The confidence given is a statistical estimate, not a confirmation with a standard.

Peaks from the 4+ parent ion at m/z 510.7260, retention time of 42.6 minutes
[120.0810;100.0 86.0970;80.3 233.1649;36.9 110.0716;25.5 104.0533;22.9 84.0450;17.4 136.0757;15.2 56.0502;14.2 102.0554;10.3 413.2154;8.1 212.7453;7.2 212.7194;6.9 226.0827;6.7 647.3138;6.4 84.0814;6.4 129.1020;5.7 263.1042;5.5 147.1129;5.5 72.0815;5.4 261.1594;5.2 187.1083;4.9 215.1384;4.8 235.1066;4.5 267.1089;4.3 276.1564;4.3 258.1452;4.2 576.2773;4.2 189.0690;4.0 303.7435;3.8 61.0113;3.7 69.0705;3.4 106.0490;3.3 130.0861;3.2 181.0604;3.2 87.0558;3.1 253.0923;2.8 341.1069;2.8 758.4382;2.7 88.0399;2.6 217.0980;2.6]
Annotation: y1 +K (147.11); y2 +E (276.16); y3 +H (413.22); y4 +Y (576.28); y5 +A (647.31); b2 +FI (261.16); y1-H2O (129.10); y1-NH3 (130.09); y2-H2O (258.15); a2 (233.16); internal AY (235.11); internal HD (253.09); internal HE (267.11); imm. E-H2O (84.05); imm. K-NH3 (84.08); imm. L/I (86.10); imm. N (87.06); imm. D (88.04); imm. E (102.06); imm. M (104.05); imm. H (110.07); imm. F (120.08); imm. Y (136.08)
Sequence: FIENDDIHDYMAYHEK
Conf.: 0.90
Competing matches: -
Modified residues: none | Calculated mass: 2038.8731 Da | Error: +0.9 ppm | Matched intensity: 82% | Cleavages seen: 6 of 15 | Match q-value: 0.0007 | Protein match: Phosphoketolase (FTRO_0080320, A0A3F3H105) | Location: 237-252 | Protein's organism: Fructobacillus tropaeoli | Precursor neutral mass: 2038.875 Da | Order not fixed by the main ion series: F1-I2, E3-M11

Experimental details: Species sampled: Fructobacillus tropaeoli. The proteins were cleaved with trypsin. MS/MS on Q Exactive HF, fragmentation by HCD.